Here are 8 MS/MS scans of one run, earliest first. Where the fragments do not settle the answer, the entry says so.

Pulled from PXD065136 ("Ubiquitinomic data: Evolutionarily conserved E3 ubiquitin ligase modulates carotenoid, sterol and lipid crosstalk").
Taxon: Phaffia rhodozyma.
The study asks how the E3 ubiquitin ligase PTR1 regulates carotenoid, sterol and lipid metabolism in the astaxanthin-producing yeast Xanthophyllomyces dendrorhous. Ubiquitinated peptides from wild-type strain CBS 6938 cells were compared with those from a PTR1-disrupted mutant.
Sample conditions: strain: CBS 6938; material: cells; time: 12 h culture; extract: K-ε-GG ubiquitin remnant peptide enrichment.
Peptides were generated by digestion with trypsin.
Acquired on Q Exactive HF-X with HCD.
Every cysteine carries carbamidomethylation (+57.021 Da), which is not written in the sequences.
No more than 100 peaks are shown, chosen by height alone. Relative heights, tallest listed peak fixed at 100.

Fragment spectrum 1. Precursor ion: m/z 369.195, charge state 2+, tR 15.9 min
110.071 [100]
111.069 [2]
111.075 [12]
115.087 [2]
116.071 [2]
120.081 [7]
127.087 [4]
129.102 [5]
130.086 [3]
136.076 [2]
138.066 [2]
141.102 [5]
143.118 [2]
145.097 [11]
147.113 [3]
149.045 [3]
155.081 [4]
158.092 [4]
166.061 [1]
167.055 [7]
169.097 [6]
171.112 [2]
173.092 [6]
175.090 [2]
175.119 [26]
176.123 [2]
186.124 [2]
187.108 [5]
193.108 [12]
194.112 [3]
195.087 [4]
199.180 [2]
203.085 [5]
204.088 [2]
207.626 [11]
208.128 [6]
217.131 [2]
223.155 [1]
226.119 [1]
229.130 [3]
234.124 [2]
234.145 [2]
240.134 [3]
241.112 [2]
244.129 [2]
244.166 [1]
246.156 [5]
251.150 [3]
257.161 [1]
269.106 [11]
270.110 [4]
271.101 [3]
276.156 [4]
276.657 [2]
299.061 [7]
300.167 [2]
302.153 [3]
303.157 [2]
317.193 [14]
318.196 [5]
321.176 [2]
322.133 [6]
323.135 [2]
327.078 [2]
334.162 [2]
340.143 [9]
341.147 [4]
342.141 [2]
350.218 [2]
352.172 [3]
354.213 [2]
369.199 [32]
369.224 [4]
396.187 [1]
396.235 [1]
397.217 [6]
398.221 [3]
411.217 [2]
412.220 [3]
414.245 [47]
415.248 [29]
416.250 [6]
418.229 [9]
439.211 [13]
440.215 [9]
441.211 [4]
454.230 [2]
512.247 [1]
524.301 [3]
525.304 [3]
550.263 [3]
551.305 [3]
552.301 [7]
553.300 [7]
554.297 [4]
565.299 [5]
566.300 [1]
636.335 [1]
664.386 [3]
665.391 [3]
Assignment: TAFPSSK
Estimated confidence: 90%
Not ruled out: none
Share of listed intensity explained: 10%
Cleavages seen: 6 of 6
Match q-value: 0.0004
Neutral mass: 736.375 Da
Order taken from the database: none
Annotation: imm F at 120.081, y1-18 at 129.102, y1-17 at 130.086, a2 at 145.097, y1 at 147.113, b2-18 at 155.081, b2 at 173.092, y2 at 234.145, b3-18 at 302.153, b3-18 isotope at 303.157, y3 at 321.176, y4 at 418.229, y5 at 565.299, y5 isotope at 566.300, y6 at 636.335
Likely interfering peptide: HMAVLHPAAR (3+), giving y1 at 175.119, y2 at 246.156, b2 at 269.106, y3 at 317.193, b3 at 340.143, y4 at 414.245, b4 at 439.211, y5 at 551.305, y6 at 664.386

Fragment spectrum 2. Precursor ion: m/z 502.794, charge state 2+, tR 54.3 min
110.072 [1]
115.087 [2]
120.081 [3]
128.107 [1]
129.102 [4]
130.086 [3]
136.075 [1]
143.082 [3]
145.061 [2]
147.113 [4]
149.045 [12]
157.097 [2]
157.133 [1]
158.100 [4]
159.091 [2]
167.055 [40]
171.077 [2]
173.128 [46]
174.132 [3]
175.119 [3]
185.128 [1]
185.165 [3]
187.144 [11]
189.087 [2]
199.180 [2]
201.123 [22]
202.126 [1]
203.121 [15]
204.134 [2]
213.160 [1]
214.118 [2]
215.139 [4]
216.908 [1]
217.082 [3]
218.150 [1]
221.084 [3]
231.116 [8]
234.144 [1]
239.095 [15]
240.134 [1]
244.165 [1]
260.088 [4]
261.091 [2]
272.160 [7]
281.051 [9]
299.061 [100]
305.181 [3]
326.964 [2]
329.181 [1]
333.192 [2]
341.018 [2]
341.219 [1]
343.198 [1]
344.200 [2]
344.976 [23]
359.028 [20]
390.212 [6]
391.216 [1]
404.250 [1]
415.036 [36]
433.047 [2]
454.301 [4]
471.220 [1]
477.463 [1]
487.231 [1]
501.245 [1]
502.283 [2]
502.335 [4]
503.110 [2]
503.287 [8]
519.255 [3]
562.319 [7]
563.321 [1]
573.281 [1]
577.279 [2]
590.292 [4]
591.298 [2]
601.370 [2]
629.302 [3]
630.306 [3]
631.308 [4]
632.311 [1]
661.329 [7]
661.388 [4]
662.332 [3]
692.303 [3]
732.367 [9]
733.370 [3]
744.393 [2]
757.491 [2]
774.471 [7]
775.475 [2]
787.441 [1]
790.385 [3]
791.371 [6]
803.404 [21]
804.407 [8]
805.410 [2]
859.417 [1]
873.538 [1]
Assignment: MVLVGTVTGK
Estimated confidence: 90%
Not ruled out: none
Share of listed intensity explained: 11%
Cleavages seen: 8 of 9
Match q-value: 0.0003
Neutral mass: 1003.573 Da
Order taken from the database: G5-T6
Annotation: y1-18 at 129.102, y1-17 at 130.086, y1 at 147.113, a2 at 203.121, y2 at 204.134, b2 at 231.116, y3 at 305.181, b3 at 344.200, y4 at 404.250, y6 at 562.319, y6 isotope at 563.321, y7 at 661.388, y8 at 774.471, y8 isotope at 775.475, y9 at 873.538
Likely interfering peptide: SLAAAAEGWK (2+), giving b2 at 201.123, b3 at 272.160, y2 at 333.192, b4 at 343.198, y3 at 390.212, y4 at 519.255, y5 at 590.292, y6 at 661.329, y7 at 732.367, y8 at 803.404

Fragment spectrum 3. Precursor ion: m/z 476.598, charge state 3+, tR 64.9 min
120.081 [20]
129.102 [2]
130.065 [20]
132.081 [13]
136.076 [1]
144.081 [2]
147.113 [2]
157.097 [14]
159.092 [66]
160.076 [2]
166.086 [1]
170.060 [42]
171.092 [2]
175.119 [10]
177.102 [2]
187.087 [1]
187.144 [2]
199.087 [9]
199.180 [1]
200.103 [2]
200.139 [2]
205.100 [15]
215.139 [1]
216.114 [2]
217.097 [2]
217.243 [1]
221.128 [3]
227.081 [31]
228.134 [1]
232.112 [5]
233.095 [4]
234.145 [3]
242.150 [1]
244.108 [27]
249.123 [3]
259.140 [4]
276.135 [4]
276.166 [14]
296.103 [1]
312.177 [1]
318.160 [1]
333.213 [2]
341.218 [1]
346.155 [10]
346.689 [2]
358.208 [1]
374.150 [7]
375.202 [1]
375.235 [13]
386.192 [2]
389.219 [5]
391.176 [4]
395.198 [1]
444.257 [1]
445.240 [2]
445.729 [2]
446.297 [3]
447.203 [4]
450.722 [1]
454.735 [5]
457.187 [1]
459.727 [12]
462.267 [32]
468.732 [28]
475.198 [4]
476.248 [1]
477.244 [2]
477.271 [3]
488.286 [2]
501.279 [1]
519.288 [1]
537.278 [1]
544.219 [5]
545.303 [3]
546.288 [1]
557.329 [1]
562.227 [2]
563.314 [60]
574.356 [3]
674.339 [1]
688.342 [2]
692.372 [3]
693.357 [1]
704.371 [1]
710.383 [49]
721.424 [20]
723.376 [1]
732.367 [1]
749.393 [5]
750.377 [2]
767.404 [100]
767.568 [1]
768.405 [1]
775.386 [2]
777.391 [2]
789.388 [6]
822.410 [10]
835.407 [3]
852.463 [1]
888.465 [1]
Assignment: AQNILLTHFSQR
Estimated confidence: 75%
Not ruled out: other, 25%
Neutral mass: 1426.772 Da
Annotation: imm F at 120.081, y1 at 175.119, b2 at 200.103, y8^2+ at 501.279, y4 at 537.278, y5 at 674.339, y6 at 775.386, y7 at 888.465
Likely interfering peptide: WGFTSVTR (2+), giving b2 at 244.108, y2 at 276.166, y3 at 375.235, b3 at 391.176, y4 at 462.267, y5 at 563.314, y6 at 710.383, y7 at 767.404

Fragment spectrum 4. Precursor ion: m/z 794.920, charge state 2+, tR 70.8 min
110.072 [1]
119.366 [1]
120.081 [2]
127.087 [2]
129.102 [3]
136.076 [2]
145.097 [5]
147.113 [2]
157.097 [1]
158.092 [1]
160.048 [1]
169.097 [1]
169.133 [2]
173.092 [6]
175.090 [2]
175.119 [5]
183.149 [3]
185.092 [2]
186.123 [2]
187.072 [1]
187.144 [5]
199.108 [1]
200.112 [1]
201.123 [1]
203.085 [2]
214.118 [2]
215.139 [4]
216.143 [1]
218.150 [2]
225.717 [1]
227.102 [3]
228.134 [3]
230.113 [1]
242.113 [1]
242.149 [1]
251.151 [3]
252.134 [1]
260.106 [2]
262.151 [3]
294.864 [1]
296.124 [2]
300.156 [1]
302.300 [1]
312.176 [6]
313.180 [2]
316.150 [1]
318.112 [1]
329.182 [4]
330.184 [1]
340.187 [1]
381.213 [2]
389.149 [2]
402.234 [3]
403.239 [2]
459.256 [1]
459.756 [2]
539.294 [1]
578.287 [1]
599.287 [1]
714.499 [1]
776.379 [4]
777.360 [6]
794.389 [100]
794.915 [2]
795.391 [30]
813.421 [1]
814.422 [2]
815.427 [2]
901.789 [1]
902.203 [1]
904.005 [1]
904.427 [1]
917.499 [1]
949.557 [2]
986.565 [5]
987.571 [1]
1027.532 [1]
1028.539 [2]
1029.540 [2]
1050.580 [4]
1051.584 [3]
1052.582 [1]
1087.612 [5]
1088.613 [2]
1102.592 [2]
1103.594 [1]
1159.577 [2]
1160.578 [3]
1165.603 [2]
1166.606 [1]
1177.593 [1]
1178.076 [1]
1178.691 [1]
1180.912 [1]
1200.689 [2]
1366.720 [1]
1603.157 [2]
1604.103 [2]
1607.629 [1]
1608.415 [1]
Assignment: AMGELTGDLK[GG]QIAK
Estimated confidence: 90%
Not ruled out: none
Share of listed intensity explained: 10%
Cleavages seen: 7 of 13
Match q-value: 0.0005
Neutral mass: 1587.825 Da
Order taken from the database: A1-M2, G7-I12
Annotation: y1-18 at 129.102, y1 at 147.113, a2 at 175.090, y2-17 at 201.123, b2 at 203.085, y2 at 218.150, b3 at 260.106, b4 at 389.149, y8 at 986.565, y8 isotope at 987.571, y9 at 1087.612, y9 isotope at 1088.613, y10 at 1200.689

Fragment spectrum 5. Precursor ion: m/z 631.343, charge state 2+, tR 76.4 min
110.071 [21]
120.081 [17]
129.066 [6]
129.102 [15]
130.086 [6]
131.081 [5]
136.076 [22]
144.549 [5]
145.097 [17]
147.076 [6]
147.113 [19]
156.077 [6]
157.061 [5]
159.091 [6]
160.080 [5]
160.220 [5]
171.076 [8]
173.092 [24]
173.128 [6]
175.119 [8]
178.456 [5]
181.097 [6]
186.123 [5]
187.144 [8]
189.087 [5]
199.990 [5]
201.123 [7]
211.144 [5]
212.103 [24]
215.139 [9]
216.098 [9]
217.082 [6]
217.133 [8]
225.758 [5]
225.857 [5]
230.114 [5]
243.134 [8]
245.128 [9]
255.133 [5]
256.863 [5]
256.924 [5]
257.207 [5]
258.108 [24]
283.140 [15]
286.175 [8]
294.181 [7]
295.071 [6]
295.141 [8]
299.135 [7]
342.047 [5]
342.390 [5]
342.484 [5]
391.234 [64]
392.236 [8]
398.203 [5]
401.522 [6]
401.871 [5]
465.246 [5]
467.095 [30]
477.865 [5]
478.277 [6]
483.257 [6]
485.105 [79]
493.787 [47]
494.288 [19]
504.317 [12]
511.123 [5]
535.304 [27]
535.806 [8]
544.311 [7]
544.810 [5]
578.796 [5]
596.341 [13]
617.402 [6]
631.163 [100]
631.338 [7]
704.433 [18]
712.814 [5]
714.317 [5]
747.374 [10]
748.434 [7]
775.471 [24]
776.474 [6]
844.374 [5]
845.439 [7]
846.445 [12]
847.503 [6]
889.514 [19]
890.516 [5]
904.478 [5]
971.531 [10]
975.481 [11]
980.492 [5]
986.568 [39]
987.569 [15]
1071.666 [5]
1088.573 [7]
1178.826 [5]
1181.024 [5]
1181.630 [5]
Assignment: SSTPNASLLPFK
Estimated confidence: 99%
Not ruled out: none
Share of listed intensity explained: 40%
Cleavages seen: 10 of 11
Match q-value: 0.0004
Neutral mass: 1260.671 Da
Order taken from the database: none
Annotation: imm F at 120.081, y1-18 at 129.102, y1-17 at 130.086, a2 at 147.076, y1 at 147.113, b2-18 at 157.061, b3-18 at 258.108, int(PNA) at 283.140, y2 at 294.181, y3 at 391.234, y3 isotope at 392.236, int(PNASL) at 483.257, y9^2+ at 493.787, y9^2+ isotope at 494.288, y4 at 504.317, y10-18^2+ at 535.304, y10-18^2+ isotope at 535.806, y10^2+ at 544.311, y10^2+ isotope at 544.810, int(PNASLL) at 596.341, y5 at 617.402, precursor^2+ at 631.338, y6 at 704.433, y7 at 775.471, y7 isotope at 776.474, y8 at 889.514, y8 isotope at 890.516, y9 at 986.568, y9 isotope at 987.569

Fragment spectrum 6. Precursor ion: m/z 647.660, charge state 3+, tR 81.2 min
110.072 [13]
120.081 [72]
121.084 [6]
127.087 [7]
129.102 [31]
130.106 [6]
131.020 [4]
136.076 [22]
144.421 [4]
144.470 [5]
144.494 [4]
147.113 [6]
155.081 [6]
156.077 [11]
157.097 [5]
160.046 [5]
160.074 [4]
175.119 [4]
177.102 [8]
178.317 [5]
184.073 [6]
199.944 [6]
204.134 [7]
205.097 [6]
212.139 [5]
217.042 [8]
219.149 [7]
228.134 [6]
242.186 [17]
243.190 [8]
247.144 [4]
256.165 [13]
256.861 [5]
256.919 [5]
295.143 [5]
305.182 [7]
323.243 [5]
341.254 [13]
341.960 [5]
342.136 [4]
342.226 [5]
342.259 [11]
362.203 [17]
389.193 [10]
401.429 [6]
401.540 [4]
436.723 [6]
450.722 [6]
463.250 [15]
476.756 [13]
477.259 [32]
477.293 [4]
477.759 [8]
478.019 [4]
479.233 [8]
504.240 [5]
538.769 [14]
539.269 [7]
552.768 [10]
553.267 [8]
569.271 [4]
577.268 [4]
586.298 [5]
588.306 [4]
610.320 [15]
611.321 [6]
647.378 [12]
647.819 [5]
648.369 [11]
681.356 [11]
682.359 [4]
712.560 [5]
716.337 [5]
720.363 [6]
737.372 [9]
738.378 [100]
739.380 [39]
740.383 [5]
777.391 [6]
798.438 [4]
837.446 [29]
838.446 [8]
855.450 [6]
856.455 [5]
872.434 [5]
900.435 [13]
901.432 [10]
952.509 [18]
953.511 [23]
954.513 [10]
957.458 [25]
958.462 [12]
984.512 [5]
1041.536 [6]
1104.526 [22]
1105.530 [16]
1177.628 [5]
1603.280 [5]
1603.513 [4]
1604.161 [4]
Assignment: GPPHPPPGYGFVGAFTGTGK
Estimated confidence: 99%
Not ruled out: none
Share of listed intensity explained: 61%
Cleavages seen: 14 of 19
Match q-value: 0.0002
Neutral mass: 1939.958 Da
Order taken from the database: G1-P2, P3-H4, P5-G8
Annotation: imm H at 110.072, imm F at 120.081, imm F isotope at 121.084, a2 at 127.087, y1-18 at 129.102, y1-18 isotope at 130.106, imm Y at 136.076, y1 at 147.113, b2 at 155.081, int(VG) at 157.097, int(GF-28) at 177.102, y2 at 204.134, int(GF) at 205.097, int(FV-28) at 219.149, int(VGA) at 228.134, int(FV) at 247.144, y3 at 305.182, y4 at 362.203, b4 at 389.193, b9^2+ at 450.722, y5 at 463.250, b10^2+ at 479.233, b11^2+ at 552.768, b11^2+ isotope at 553.267, int(PPPGYG) at 569.271, y6 at 610.320, y6 isotope at 611.321, y7 at 681.356, y7 isotope at 682.359, y8-18 at 720.363, b8 at 737.372, y8 at 738.378, y8 isotope at 739.380, y8 2nd isotope at 740.383, y9 at 837.446, y9 isotope at 838.446, b9 at 900.435, b9 isotope at 901.432, b10 at 957.458, b10 isotope at 958.462, y10 at 984.512, y11 at 1041.536, b11 at 1104.526, b11 isotope at 1105.530

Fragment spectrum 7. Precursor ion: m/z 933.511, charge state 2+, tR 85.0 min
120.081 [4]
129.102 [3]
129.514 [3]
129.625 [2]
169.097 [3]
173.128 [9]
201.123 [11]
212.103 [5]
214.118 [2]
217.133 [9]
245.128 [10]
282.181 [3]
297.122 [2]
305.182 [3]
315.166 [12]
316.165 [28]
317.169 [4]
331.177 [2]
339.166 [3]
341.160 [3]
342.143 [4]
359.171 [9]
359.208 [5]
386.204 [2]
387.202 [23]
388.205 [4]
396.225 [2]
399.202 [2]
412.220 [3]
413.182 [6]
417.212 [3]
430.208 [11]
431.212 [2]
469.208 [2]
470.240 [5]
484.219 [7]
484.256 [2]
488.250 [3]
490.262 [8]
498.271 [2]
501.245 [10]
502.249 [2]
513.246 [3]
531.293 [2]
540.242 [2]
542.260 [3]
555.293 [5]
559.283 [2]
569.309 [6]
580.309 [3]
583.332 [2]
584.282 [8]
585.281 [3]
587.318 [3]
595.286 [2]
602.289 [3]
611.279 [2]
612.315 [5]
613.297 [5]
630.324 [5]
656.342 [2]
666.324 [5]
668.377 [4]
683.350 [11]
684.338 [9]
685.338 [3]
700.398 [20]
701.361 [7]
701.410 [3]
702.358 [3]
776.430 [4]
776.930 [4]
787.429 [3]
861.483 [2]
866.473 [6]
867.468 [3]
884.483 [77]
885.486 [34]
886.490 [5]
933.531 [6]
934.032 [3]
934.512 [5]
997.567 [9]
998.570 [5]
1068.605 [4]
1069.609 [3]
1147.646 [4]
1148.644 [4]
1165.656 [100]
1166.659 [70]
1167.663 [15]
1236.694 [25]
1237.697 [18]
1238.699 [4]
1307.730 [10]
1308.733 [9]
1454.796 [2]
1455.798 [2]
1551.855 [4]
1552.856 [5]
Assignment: TVNPFAAPAIPSPLGQGTK
Estimated confidence: 99%
Not ruled out: none
Share of listed intensity explained: 84%
Cleavages seen: 13 of 18
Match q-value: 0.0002
Neutral mass: 1865.007 Da
Order taken from the database: T1-V2, P13-L14, G15-Q16, G17-K19
Annotation: imm F at 120.081, y1-18 at 129.102, int(AP) at 169.097, a2 at 173.128, b2 at 201.123, int(NP) at 212.103, int(VN) at 214.118, int(PF-28) at 217.133, int(PF) at 245.128, int(PAI) at 282.181, y3 at 305.182, b3 at 315.166, int(PFA) at 316.165, int(PFA) isotope at 317.169, int(NPF) at 359.171, int(PFAA) at 387.202, int(PFAA) isotope at 388.205, int(PLGQ) at 396.225, b4 at 412.220, int(NPFA) at 430.208, int(NPFA) isotope at 431.212, int(PFAAP) at 484.256, y5 at 490.262, a5 at 531.293, b5-17 at 542.260, int(PFAAPA) at 555.293, b5 at 559.283, int(PSPLGQ) at 580.309, y12^2+ at 583.332, b6-18 at 612.315, b6-17 at 613.297, b6 at 630.324, b7-18 at 683.350, b7-17 at 684.338, b7-17 isotope at 685.338, y7 at 700.398, b7 at 701.361, b7 isotope at 702.358, y16^2+ at 776.430, y16^2+ isotope at 776.930, y8 at 787.429, y9-18 at 866.473, y9 at 884.483, y9 isotope at 885.486, y9 2nd isotope at 886.490, y10 at 997.567, y10 isotope at 998.570, y11 at 1068.605, y11 isotope at 1069.609, y12-18 at 1147.646, y12-18 isotope at 1148.644, y12 at 1165.656, y12 isotope at 1166.659, y12 2nd isotope at 1167.663, y13 at 1236.694, y13 isotope at 1237.697, y13 2nd isotope at 1238.699, y14 at 1307.730, y14 isotope at 1308.733, y15 at 1454.796, y15 isotope at 1455.798, y16 at 1551.855, y16 isotope at 1552.856

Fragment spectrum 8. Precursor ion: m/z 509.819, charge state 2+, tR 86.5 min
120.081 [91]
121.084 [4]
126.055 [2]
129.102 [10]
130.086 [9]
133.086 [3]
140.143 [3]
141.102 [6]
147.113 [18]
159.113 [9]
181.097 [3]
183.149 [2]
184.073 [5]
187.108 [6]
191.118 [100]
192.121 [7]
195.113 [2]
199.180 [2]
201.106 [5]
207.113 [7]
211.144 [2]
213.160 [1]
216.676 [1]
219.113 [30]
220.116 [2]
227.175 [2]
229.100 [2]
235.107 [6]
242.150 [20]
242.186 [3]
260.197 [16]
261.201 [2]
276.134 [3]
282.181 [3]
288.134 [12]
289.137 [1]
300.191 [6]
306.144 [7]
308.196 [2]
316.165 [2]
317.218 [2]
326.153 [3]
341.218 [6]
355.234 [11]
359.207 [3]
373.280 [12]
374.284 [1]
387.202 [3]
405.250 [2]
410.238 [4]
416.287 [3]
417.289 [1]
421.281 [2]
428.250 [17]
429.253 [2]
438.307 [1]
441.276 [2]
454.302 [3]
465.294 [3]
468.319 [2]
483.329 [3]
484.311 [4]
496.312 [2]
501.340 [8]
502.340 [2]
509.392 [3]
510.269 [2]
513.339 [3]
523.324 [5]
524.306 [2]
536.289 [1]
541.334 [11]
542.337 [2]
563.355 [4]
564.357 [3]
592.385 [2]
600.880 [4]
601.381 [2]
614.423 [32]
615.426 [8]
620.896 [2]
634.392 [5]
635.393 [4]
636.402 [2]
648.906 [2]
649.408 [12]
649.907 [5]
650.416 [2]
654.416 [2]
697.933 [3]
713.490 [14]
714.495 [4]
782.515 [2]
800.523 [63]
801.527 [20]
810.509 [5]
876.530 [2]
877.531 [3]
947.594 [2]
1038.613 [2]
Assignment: AFSVLQIIK
Estimated confidence: 99%
Not ruled out: none
Share of listed intensity explained: 78%
Cleavages seen: 8 of 8
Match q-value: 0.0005
Neutral mass: 1017.623 Da
Order taken from the database: none
Annotation: imm F at 120.081, imm F isotope at 121.084, y1-18 at 129.102, y1-17 at 130.086, y1 at 147.113, int(SV-28) at 159.113, int(SV) at 187.108, a2 at 191.118, a2 isotope at 192.121, int(II-28) at 199.180, int(FS-28) at 207.113, int(VL) at 213.160, b2 at 219.113, b2 isotope at 220.116, int(II) at 227.175, int(FS) at 235.107, int(LQ) at 242.150, y2-18 at 242.186, y2 at 260.197, y2 isotope at 261.201, int(SVL-18) at 282.181, b3-18 at 288.134, b3-18 isotope at 289.137, int(SVL) at 300.191, b3 at 306.144, int(VLQ) at 341.218, int(LQI) at 355.234, y3 at 373.280, y3 isotope at 374.284, b4-18 at 387.202, int(SVLQ) at 428.250, int(SVLQ) isotope at 429.253, int(VLQI) at 454.302, y8-18^2+ at 465.294, int(LQII) at 468.319, y4-18 at 483.329, y4-17 at 484.311, y4 at 501.340, y4 isotope at 502.340, y5 at 614.423, y5 isotope at 615.426, y6 at 713.490, y6 isotope at 714.495, y7-18 at 782.515, y7 at 800.523, y7 isotope at 801.527, y8 at 947.594